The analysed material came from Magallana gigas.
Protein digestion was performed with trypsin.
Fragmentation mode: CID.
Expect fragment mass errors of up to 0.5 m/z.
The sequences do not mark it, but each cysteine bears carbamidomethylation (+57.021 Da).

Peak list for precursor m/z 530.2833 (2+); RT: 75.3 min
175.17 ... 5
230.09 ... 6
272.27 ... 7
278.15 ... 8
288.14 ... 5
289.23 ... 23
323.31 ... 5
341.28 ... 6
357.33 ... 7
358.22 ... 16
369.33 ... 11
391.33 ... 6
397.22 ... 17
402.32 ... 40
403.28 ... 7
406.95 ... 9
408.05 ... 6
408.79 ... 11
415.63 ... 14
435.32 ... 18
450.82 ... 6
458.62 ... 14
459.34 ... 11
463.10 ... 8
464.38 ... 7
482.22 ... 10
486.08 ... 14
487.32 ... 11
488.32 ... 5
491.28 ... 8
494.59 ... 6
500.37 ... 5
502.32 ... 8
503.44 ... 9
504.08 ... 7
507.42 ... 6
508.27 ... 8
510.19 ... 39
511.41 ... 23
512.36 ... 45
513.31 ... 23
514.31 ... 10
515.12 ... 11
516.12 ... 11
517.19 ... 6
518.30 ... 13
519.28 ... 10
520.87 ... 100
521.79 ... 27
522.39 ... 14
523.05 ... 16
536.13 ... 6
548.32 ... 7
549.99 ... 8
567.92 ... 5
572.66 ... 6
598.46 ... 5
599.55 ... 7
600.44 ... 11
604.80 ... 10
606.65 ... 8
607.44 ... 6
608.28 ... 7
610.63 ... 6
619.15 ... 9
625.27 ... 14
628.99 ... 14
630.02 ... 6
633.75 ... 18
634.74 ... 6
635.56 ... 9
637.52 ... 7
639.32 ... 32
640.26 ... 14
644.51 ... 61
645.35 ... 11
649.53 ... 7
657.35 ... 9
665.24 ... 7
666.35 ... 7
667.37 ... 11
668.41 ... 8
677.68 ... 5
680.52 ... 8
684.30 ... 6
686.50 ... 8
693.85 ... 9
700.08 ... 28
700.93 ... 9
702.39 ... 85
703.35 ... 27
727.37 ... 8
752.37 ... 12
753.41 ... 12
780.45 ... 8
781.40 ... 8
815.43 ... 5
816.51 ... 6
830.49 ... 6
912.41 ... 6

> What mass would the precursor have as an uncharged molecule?
1058.552 Da, found by subtracting 1.00728 from the m/z and multiplying the difference by 2.

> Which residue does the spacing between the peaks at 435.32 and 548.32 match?
The residue matching the gap of 113.00 is leucine or isoleucine (L/I), residue mass 113.08.

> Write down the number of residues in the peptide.
9 amino acid residues.

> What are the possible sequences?
DNQPGIFIR 95%

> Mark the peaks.
m/z 175.17: y1
m/z 230.09: b2
m/z 288.14: y2
m/z 341.28: b3-NH3
m/z 358.22: b3
m/z 435.32: y3
m/z 512.36: b5
m/z 520.87: prec-H2O²⁺
m/z 548.32: y4
m/z 608.28: b6-NH3
m/z 625.27: b6
m/z 702.39: y6
m/z 703.35: y6 M+1
m/z 830.49: y7

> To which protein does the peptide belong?
Multiple PDZ domain protein (CGI_10010649, K1R7T1), residues 1747 to 1755; the same sequence is also encoded elsewhere (other genes: 8).

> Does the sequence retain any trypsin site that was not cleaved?
None were missed.